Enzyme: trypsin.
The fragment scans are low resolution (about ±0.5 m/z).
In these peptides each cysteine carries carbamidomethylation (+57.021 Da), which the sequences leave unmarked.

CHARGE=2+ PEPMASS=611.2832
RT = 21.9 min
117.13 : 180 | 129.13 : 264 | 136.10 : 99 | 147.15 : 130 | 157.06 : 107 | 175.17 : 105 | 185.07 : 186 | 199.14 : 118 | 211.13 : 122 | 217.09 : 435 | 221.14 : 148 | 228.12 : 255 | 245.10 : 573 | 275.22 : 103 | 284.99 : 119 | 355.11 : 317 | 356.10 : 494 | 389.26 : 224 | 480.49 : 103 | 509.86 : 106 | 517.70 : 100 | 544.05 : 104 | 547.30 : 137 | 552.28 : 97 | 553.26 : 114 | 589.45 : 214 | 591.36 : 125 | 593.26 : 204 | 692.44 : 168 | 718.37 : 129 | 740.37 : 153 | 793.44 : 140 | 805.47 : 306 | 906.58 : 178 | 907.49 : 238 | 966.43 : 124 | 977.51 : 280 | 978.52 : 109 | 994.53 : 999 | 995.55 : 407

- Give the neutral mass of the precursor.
  The calculation (m/z − 1.00728) × 2 returns 1220.552 Da.

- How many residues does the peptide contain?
  12 amino acid residues.

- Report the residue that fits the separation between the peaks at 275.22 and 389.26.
  Gap 114.04: asparagine (N), residue mass 114.04.

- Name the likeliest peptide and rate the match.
  1. DEATSESLNAGK (confident, 99%)

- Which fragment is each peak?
  y1-H2O at 129.13; y1 at 147.15; a2 at 217.09; b2-NH3 at 228.12; b2 at 245.10; y3 at 275.22; y4 at 389.26; y6 at 589.45; y7 at 718.37; y8 at 805.47; y9 at 906.58; y10 at 977.51; y10 iso1 at 978.52

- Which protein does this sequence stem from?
  Cartilage intermediate layer protein 1 (Cilp, Q66K08), residues 666 to 677.

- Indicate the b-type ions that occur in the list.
  b2.